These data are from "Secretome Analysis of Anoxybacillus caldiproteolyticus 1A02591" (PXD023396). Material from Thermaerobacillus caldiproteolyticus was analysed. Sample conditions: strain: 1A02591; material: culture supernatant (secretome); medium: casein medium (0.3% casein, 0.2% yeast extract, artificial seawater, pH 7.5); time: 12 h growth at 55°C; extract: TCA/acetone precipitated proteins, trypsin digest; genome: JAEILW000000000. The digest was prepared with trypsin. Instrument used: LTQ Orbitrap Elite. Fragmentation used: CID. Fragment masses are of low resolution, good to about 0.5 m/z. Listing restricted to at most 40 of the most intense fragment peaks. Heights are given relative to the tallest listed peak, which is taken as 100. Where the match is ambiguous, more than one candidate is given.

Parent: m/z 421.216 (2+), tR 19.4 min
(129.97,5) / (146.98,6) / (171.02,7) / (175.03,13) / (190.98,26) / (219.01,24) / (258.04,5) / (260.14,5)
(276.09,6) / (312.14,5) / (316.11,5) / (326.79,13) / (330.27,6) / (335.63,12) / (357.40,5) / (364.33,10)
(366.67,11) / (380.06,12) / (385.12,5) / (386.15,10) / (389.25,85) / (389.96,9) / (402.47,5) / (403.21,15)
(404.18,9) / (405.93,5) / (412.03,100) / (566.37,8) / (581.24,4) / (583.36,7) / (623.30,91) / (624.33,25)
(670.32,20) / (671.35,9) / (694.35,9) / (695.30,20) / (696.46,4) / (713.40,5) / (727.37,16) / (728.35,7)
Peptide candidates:
- M[+15.9949]APHIEK | 99%
Modified residues: oxidation on M1 | Molecular formula: C36H60N10O11S | Calculated mass: 840.4164 Da | Share of listed intensity explained: 66% | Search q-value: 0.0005 | Source protein: 2-C-methyl-D-erythritol 2,4-cyclodiphosphate synthase (ispF, A0A7W0BZH1) | Protein's organism: Thermaerobacillus caldiproteolyticus | Measured neutral mass: 840.417 Da
Fragment assignments: 129.97 [y1-NH3], 146.98 [y1], 190.98 [a2], 219.01 [b2], 258.04 [y2-H2O], 276.09 [y2], 312.14 [y5^2+], 316.11 [b3], 389.25 [y3], 412.03 [prec-H2O^2+], 566.37 [b5], 623.30 [y5], 624.33 [y5 isotope], 694.35 [y6], 695.30 [b6], 696.46 [b6 isotope]